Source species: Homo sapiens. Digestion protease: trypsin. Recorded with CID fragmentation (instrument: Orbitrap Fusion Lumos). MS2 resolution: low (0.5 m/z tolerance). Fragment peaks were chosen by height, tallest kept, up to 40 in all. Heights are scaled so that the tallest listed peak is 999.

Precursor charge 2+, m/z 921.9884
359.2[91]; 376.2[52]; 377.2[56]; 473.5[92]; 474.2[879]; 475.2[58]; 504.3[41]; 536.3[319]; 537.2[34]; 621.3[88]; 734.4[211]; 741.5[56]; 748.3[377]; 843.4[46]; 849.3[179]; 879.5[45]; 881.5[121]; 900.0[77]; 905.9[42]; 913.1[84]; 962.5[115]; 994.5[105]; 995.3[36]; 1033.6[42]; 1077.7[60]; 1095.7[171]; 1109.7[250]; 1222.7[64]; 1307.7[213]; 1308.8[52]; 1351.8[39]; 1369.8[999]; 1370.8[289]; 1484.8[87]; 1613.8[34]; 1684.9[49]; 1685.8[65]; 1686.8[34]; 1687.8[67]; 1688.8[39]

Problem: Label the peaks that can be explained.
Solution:
359.2 → y1-NH3
376.2 → y1
377.2 → b1
504.3 → y3
734.4 → b4
748.3 → y5
879.5 → y6
913.1 → precursor-H2O^2
1077.7 → b7-H2O
1095.7 → b7
1109.7 → y8

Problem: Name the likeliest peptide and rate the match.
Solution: (+229.16)-FIEDTEMMIGAK(+229.16)
Match confidence: 98%
Other candidates: none

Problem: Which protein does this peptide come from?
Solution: Sodium- and chloride-dependent neutral and basic amino acid transporter B(0+) (SLC6A14, Q9UN76), residues 506 to 517.

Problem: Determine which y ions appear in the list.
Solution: y1, y3, y5, y6 and y8.

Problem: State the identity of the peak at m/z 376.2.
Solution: It is y1 at m/z 376.2: the last residue (K), charge 1+.

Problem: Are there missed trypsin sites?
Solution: The peptide contains none.